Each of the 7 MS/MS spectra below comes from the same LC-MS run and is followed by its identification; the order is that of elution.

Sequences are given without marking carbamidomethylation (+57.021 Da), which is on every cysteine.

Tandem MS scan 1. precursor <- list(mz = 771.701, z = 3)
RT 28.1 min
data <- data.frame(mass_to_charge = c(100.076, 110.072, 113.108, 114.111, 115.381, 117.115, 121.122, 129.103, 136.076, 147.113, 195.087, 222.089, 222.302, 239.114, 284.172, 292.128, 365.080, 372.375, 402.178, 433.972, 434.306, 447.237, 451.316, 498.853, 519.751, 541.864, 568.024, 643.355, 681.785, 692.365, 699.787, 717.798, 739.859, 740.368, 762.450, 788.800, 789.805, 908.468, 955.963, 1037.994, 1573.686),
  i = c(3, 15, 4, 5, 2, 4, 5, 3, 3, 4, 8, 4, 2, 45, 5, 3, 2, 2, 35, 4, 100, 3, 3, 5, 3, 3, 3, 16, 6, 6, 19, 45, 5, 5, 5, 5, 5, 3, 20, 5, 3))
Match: THYPAQQGEYQTHQPVYHK picked at isotope +1
Match confidence: 0.90
PTMs: none; Molecular formula: C104H146N30O31; Share of listed intensity explained: 36%; Protein: BAG family molecular chaperone regulator 3 (BAG3, O95817); Precursor neutral mass: 2312.081 Da (M+1 peak); Order taken from the database: T1-H2, P4-T12, H13-Q14, P15-V16
Peak assignments: imm(H) (110.072), y1-H2O (129.103), imm(Y) (136.076), y1 (147.113), b2 (239.114), y2 (284.172), b3 (402.178), y3 (447.237), y5 (643.355), y7 (908.468), y16²⁺ (955.963)

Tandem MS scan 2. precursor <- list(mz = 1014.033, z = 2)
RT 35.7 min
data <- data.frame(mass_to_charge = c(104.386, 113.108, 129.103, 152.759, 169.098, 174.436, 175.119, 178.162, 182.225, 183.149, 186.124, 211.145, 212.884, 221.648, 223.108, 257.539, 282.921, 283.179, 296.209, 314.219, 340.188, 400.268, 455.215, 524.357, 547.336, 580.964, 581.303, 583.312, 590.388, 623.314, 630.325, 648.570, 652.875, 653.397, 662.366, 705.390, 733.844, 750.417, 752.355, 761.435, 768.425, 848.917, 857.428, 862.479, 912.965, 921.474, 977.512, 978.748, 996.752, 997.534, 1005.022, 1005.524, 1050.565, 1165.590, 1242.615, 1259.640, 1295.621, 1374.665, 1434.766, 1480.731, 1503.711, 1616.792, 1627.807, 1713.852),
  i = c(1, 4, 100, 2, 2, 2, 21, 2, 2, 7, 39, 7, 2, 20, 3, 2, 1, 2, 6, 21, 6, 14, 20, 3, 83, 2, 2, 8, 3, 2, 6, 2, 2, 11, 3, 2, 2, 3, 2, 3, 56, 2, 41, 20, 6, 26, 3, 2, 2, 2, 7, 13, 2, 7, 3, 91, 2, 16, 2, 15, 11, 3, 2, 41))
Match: GKKPIEDPANDTVDFPKR
Match confidence: 0.99
PTMs: none; Molecular formula: C89H143N25O29; Share of listed intensity explained: 78%; Protein: Catenin delta-1 (CTNND1, O60716); Precursor neutral mass: 2026.051 Da; Order taken from the database: G1-K2, P8-N10, P16-K17
Peak assignments: b2-NH3 (169.098), y1 (175.119), int PI-CO (183.149), b2 (186.124), int PI (211.145), b3-H2O (296.209), b3 (314.219), int PIE (340.188), y3 (400.268), int PIED (455.215), b5 (524.357), y4 (547.336), y11²⁺ (630.325), b6 (653.397), y5 (662.366), b7-H2O (750.417), y13²⁺ (752.355), y6 (761.435), b7 (768.425), y15-NH3²⁺ (848.917), y15²⁺ (857.428), y7 (862.479), y16-NH3²⁺ (912.965), y16²⁺ (921.474), y8 (977.512), precursor-H2O²⁺ (1005.022), precursor-NH3²⁺ (1005.524), b10 (1050.565), b11 (1165.590), y11-NH3 (1242.615), y11 (1259.640), y12 (1374.665), b14 (1480.731), y13 (1503.711), y14 (1616.792), b15 (1627.807), y15 (1713.852)

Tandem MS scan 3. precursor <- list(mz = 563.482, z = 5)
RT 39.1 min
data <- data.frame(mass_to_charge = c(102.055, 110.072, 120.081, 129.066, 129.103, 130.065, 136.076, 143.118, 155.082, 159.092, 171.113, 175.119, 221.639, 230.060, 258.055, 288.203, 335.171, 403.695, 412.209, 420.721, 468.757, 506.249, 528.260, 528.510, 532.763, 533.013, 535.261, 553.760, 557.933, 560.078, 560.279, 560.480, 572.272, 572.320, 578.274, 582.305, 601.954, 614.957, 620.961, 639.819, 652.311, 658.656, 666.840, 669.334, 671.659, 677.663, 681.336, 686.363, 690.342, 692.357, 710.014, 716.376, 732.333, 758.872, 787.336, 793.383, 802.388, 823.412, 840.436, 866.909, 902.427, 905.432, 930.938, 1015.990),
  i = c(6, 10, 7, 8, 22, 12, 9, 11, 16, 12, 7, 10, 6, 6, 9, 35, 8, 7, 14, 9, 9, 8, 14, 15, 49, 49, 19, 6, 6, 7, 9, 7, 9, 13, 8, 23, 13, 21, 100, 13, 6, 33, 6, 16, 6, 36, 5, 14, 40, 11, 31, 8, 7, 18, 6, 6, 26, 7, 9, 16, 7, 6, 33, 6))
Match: KKWENPGLGAESHTDSLRN(+0.98)SSTEIR
Match confidence: 0.99
PTMs: deamidation on N19; Molecular formula: C118H189N37O43; Share of listed intensity explained: 71%; Protein: LIM domain and actin-binding protein 1 (LIMA1, Q9UHB6); Precursor neutral mass: 2812.374 Da; Order taken from the database: W3-E4, S16-N19, S20-E23
Peak assignments: imm(E) (102.055), imm(H) (110.072), int GA (129.066), b2²⁺ (129.103), int GL-CO (143.118), int PG (155.082), imm(W) (159.092), int GL (171.113), y1 (175.119), y2 (288.203), b5-NH3²⁺ (335.171), b7-NH3²⁺ (412.209), b7²⁺ (420.721), y13³⁺ (506.249), y14³⁺ (535.261), precursor-NH3⁵⁺ (560.078), precursor-NH3⁵⁺ isotope (560.279), precursor-NH3⁵⁺ 2nd isotope (560.480), b4 (572.320), y15³⁺ (578.274), y10²⁺ (582.305), y16³⁺ (601.954), y17³⁺ (620.961), y11²⁺ (639.819), y18³⁺ (658.656), b5-NH3 (669.334), y19³⁺ (677.663), y12-H2O²⁺ (681.336), b5 (686.363), y12²⁺ (690.342), y6 (692.357), y20³⁺ (710.014), y13²⁺ (758.872), y14-H2O²⁺ (793.383), y14²⁺ (802.388), b7-NH3 (823.412), b7 (840.436), y15²⁺ (866.909), y16²⁺ (902.427), y17²⁺ (930.938), y19²⁺ (1015.990)

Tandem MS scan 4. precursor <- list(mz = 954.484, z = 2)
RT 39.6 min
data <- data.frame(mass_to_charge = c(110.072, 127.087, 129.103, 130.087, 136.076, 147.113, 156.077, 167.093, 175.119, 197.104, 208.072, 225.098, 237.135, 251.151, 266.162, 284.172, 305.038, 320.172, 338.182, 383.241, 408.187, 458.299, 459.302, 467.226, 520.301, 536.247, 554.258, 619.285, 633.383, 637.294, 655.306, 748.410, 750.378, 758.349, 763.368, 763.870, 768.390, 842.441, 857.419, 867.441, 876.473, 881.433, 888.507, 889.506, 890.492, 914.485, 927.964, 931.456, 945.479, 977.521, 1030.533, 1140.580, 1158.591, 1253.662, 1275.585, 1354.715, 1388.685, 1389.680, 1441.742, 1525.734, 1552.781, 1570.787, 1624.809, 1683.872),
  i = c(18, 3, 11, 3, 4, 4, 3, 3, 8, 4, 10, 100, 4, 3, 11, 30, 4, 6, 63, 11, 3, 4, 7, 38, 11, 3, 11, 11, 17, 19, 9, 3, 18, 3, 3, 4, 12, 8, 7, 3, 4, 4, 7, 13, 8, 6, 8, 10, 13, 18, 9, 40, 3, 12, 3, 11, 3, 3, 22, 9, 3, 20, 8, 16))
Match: SHLESTIYTQDLHVHK
Match confidence: 0.99
PTMs: none; Molecular formula: C84H130N24O27; Share of listed intensity explained: 83%; Protein: Dedicator of cytokinesis protein 11 (DOCK11, Q5JSL3); Precursor neutral mass: 1906.953 Da; Order taken from the database: S1-H2
Peak assignments: imm(H) (110.072), y1-H2O (129.103), y1-NH3 (130.087), imm(Y) (136.076), y1 (147.113), a2 (197.104), b2 (225.098), int HV (237.135), int HL (251.151), y2-H2O (266.162), y2 (284.172), b3-H2O (320.172), b3 (338.182), y3 (383.241), b4 (467.226), y4 (520.301), b5-H2O (536.247), b5 (554.258), y5 (633.383), b6-H2O (637.294), b6 (655.306), y6 (748.410), b7-H2O (750.378), b13²⁺ (763.368), b13²⁺ isotope (763.870), b7 (768.390), y14²⁺ (842.441), y7 (876.473), b15²⁺ (881.433), b8 (931.456), precursor-H2O²⁺ (945.479), y8 (977.521), y9 (1140.580), y10 (1253.662), b11 (1275.585), y11 (1354.715), y12 (1441.742), b13 (1525.734), y13-H2O (1552.781), y13 (1570.787), b14 (1624.809), y14 (1683.872)

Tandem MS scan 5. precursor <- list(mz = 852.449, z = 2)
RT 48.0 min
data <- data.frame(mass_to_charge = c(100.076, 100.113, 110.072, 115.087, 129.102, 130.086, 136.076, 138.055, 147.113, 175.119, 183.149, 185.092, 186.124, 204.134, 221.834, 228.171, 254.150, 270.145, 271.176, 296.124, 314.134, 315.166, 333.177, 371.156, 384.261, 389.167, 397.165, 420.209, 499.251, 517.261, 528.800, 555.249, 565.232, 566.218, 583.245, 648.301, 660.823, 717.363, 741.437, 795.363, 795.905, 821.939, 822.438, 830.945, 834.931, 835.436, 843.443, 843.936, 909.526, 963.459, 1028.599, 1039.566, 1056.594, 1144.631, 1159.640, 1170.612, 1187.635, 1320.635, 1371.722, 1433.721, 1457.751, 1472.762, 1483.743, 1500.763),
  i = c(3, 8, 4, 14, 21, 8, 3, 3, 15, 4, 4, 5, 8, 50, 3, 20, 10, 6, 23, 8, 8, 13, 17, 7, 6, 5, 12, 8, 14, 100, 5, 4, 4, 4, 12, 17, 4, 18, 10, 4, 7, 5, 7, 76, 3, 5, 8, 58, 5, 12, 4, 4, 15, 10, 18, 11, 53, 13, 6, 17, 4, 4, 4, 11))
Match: LR(+0.98)ISNRPAFMPSEGK
Match confidence: 0.99
PTMs: citrullination on R2; Molecular formula: C74H122N22O22S; Share of listed intensity explained: 74%; Precursor neutral mass: 1702.883 Da; Order taken from the database: S4-R6, P7-A8
Peak assignments: y1-H2O (129.102), y1-NH3 (130.086), y1 (147.113), int PS (185.092), y2-H2O (186.124), y2 (204.134), b2-NH3 (254.150), b2 (271.176), int PSE-H2O (296.124), int PSE (314.134), y3-H2O (315.166), y3 (333.177), int PSEG (371.156), b3 (384.261), y4 (420.209), y5-H2O (499.251), y5 (517.261), b9²⁺ (528.800), y6 (648.301), y12²⁺ (660.823), y13²⁺ (717.363), b6 (741.437), y7 (795.363), y14²⁺ (795.905), precursor-H2O²⁺ (843.443), precursor-NH3²⁺ (843.936), b8 (909.526), y9 (963.459), a9 (1028.599), b9-NH3 (1039.566), b9 (1056.594), a10 (1159.640), b10-NH3 (1170.612), b10 (1187.635), y12 (1320.635), b12 (1371.722), y13 (1433.721), a13 (1472.762), b13-NH3 (1483.743), b13 (1500.763)

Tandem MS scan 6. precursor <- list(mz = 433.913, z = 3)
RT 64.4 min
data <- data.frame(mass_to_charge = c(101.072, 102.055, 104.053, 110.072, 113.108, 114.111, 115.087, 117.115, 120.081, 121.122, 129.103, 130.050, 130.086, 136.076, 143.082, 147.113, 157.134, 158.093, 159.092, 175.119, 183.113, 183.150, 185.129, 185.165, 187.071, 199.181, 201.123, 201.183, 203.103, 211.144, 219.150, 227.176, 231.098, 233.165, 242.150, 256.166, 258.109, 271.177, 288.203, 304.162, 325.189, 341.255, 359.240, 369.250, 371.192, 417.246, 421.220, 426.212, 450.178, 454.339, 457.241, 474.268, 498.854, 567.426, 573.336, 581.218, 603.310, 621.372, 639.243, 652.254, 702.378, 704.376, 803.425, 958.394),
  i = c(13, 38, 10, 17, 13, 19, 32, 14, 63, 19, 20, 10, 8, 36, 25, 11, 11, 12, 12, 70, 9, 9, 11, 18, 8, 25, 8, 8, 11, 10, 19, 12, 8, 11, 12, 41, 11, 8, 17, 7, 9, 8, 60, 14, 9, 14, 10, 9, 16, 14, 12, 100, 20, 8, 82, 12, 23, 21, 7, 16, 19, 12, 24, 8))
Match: AAILQTEVDALR
Match confidence: 0.99
PTMs: none; Molecular formula: C56H98N16O19; Share of listed intensity explained: 54%; Precursor neutral mass: 1298.717 Da; Order taken from the database: none
Peak assignments: imm(Q) (101.072), imm(E) (102.055), a2 (115.087), b2 (143.082), int AI-CO (157.134), y1-NH3 (158.093), y1 (175.119), int AI (185.129), int DA (187.071), int IL-CO (199.181), int TE-CO (203.103), int IL (227.176), int TE (231.098), int LQ (242.150), b3 (256.166), y2-NH3 (271.177), y2 (288.203), a4 (341.255), y3 (359.240), b4 (369.250), y4-NH3 (457.241), y4 (474.268), y5 (573.336), y6 (702.378), y7 (803.425)

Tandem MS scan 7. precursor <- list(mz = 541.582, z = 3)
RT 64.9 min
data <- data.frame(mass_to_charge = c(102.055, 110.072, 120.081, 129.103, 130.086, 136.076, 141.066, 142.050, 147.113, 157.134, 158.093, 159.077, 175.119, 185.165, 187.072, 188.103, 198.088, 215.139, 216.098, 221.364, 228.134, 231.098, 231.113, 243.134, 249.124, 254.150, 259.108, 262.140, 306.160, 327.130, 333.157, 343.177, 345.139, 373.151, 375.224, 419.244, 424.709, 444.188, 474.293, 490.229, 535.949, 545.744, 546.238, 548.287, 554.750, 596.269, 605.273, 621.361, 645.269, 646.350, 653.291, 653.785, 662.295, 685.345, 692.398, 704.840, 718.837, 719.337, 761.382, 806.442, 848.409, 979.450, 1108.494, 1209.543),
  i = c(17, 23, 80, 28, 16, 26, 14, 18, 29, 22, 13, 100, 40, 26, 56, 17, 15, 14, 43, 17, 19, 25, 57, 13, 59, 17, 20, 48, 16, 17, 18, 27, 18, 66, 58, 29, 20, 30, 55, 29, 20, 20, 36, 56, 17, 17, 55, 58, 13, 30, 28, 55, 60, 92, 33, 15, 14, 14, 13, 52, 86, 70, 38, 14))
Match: N(+0.98)AINTEMYHEIMR
Match confidence: 0.99
PTMs: deamidation on N1; Molecular formula: C68H107N19O23S2; Share of listed intensity explained: 58%; Protein: Enoyl-CoA delta isomerase 2 (ECI2, O75521); Precursor neutral mass: 1621.724 Da; Order taken from the database: N1-A2
Peak assignments: imm(E) (102.055), imm(H) (110.072), imm(Y) (136.076), y1-NH3 (158.093), a2 (159.077), y1 (175.119), b2 (187.072), int NT-CO (188.103), int NT-H2O (198.088), int EI-CO (215.139), int NT (216.098), int IN (228.134), int TE (231.098), int EI (243.134), y2 (306.160), int NTE-H2O (327.130), y5²⁺ (343.177), int NTE (345.139), y3 (419.244), y6²⁺ (424.709), y7²⁺ (490.229), y8-H2O²⁺ (545.744), y8-NH3²⁺ (546.238), y4 (548.287), y8²⁺ (554.750), y9-H2O²⁺ (596.269), y9²⁺ (605.273), y10-H2O²⁺ (653.291), y10-NH3²⁺ (653.785), y10²⁺ (662.295), y5 (685.345), y11²⁺ (718.837), y11²⁺ isotope (719.337), y6 (848.409), y7 (979.450), y8 (1108.494), y9 (1209.543)
Probable second peptide in the scan: EFNAFVLDK, charge 2, m/z 541.78; its peaks: y1 (147.113), y2 (262.140), y3 (375.224), y4 (474.293), y5 (621.361), y6 (692.398), y7 (806.442)

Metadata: Sample origin: Homo sapiens. The sample: material: kidney tissue; method: LC-MS/MS, Q Exactive HF. Proteins were cut into peptides with trypsin. Fragmentation was carried out by HCD.